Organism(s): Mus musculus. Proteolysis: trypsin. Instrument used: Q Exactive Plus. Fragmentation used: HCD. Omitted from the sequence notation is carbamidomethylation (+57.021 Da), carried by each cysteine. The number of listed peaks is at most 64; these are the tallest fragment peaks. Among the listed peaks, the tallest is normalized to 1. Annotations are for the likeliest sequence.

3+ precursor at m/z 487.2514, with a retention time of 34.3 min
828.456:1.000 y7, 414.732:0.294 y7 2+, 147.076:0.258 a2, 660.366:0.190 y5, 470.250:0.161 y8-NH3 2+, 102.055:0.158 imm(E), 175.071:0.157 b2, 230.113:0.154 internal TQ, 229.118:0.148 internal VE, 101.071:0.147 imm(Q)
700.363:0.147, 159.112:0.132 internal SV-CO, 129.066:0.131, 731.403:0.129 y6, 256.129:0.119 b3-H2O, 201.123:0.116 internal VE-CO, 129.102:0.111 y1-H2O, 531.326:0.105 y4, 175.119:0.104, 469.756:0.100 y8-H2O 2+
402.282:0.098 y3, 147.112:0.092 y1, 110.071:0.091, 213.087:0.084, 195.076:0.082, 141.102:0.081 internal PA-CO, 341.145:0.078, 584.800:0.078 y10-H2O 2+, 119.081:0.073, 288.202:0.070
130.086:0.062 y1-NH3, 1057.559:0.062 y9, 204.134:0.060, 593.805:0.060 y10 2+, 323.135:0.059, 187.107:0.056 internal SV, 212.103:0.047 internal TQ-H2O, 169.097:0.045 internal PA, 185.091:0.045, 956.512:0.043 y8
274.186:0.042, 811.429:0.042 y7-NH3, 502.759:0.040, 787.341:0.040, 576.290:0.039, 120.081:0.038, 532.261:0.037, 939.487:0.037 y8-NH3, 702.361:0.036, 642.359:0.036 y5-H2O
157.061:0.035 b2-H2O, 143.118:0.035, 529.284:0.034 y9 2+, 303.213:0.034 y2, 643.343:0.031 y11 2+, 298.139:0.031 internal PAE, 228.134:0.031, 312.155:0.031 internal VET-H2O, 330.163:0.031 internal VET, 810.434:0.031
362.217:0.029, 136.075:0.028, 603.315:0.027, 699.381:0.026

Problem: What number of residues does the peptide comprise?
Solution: 13 residues in total.

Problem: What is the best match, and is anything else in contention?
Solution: SSVETQPAEEVRK
Reliability: firm